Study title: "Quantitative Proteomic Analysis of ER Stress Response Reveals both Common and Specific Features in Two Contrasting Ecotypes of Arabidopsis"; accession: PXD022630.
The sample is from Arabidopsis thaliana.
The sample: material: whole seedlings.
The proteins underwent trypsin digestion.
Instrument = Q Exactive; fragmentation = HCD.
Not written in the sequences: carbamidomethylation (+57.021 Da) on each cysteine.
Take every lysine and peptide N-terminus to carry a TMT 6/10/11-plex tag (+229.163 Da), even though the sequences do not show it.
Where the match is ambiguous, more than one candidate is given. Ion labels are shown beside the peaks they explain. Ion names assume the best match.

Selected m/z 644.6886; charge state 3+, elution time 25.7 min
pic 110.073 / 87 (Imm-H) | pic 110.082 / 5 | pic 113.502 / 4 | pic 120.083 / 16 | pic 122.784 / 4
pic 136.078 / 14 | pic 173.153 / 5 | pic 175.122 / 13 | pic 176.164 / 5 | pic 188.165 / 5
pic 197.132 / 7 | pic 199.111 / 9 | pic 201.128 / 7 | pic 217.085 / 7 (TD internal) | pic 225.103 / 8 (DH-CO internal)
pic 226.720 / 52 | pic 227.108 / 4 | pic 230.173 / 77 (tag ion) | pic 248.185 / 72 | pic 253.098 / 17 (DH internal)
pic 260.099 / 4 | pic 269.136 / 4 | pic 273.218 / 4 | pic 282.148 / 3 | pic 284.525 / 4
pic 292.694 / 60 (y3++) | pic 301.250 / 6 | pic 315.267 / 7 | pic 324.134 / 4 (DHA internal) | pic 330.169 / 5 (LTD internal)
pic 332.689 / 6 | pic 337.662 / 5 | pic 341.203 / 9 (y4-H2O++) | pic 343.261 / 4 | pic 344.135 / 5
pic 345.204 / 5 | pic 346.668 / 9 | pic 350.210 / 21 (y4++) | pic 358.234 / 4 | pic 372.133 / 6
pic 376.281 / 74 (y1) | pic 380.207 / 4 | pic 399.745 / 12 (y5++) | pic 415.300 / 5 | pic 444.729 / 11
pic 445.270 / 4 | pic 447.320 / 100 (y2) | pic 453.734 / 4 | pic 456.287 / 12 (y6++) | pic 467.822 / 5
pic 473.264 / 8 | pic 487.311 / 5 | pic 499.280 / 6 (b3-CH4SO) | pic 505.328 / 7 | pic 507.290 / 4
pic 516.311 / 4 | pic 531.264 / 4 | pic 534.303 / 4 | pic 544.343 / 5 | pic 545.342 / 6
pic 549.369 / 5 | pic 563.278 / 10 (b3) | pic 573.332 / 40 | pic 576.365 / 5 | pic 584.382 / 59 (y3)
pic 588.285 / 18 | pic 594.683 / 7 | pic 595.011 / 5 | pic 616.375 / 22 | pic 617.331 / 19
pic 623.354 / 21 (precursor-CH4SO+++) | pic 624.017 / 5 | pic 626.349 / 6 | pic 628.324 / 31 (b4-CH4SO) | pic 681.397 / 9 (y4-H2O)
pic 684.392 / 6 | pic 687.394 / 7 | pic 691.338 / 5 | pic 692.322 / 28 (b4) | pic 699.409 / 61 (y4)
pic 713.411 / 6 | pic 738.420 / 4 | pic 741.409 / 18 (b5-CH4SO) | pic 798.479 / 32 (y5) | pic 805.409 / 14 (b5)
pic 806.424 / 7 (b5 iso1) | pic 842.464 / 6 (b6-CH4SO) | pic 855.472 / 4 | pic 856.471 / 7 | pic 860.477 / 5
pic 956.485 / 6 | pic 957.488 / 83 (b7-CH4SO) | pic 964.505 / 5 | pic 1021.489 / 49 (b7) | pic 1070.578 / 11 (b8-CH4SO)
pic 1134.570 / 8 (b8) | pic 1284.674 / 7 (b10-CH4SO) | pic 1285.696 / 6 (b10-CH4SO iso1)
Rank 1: GM(ox)EELTDIVDHAK
Conf.: 99%
PTMs: oxidation on M2; Theoretical neutral mass: 1931.0076 Da; Error: +18.8 ppm; Explained intensity: 63%; Bonds covered: 9 of 12; Protein match: NADH dehydrogenase [ubiquinone] 1 alpha subcomplex subunit 6 (At3g12260, Q9LHI0); Location: 82-94; Species: Arabidopsis thaliana; Measured neutral mass: 1931.044 Da; Order not shown by the fragments: G1-E3, T6-D7